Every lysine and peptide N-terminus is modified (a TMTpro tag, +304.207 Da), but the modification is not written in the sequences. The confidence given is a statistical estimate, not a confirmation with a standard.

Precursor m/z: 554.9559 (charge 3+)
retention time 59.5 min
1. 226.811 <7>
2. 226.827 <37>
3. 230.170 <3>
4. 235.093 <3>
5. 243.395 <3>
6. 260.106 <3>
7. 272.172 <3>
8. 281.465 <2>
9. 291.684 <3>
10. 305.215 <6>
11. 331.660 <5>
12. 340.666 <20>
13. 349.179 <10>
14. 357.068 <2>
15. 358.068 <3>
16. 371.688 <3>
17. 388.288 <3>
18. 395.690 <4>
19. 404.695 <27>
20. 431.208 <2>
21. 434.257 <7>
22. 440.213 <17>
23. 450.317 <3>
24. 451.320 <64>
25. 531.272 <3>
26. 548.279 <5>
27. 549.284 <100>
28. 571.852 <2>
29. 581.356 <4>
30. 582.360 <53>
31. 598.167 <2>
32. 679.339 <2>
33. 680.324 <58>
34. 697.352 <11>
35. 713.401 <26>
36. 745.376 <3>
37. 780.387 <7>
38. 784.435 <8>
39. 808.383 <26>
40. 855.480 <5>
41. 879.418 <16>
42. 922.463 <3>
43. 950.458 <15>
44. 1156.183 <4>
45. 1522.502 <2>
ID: EDMQAAMMK, 99%
Mods: only the fixed ones | Chemical formula: C57[13C]14H121N13[15N]4O21S3 | Mass error: +1.4 ppm | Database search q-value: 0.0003 | Protein match: Peptidyl-prolyl cis-trans isomerase (fkpA, Q6MK44) | Location: 74-82 | Precursor neutral mass: 1661.846 Da
Interpreted peaks: 549.284 b2+, 451.320 y1+, 680.324 b3+, 582.360 y2+, 808.383 b4+, 713.401 y3+, 879.418 b5+, 950.458 b6+, 784.435 y4+, 434.257 b1+, 780.387 a4+, 305.215 whole tag, 855.480 y5+, 531.272 b2-H2O+, 291.684 y2++, 922.463 a6+, 260.106 int(MQ)

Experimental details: The sample was obtained from Bdellovibrio bacteriovorus HD100. Experimental condition: strain: HD100 and K-12 MG1655; material: cell pellet; genotype: wild type; medium: Ca/HEPES buffer. The sample was digested using trypsin. The spectra were recorded on Orbitrap Fusion Lumos.